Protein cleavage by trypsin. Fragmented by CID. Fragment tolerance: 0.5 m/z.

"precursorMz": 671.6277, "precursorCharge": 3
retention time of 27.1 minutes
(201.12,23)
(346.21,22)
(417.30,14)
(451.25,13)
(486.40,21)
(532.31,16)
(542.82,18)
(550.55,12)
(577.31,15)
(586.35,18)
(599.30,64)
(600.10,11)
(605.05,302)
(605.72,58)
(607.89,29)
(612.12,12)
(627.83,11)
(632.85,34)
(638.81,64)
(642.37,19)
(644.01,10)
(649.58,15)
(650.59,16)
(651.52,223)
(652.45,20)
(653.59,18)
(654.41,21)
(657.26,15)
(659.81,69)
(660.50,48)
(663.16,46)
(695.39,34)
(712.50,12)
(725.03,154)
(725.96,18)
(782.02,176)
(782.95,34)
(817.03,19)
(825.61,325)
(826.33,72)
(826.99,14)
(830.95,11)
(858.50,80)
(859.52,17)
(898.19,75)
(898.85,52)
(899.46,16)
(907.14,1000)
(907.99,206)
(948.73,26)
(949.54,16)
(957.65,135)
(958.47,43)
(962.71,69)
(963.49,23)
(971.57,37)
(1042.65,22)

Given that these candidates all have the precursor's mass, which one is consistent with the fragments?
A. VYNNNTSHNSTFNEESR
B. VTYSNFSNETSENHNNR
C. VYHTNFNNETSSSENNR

B: VTYSNFSNETSENHNNR. Count the b and y ions that match: 3 for A, 16 for B and 3 for C.

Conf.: 99%
Explained peaks: b2 201.12 | b3-H2O 346.21 | y8++ 486.40 | y15+++ 605.05 | y10++ 607.89 | y16+++ 638.81 | y11++ 651.52 | y5 654.41 | b6-NH3 695.39 | y12++ 725.03 | y13++ 782.02 | y14++ 825.61 | y15++ 907.14 | y16++ 957.65 | y8 971.57 | b9 1042.65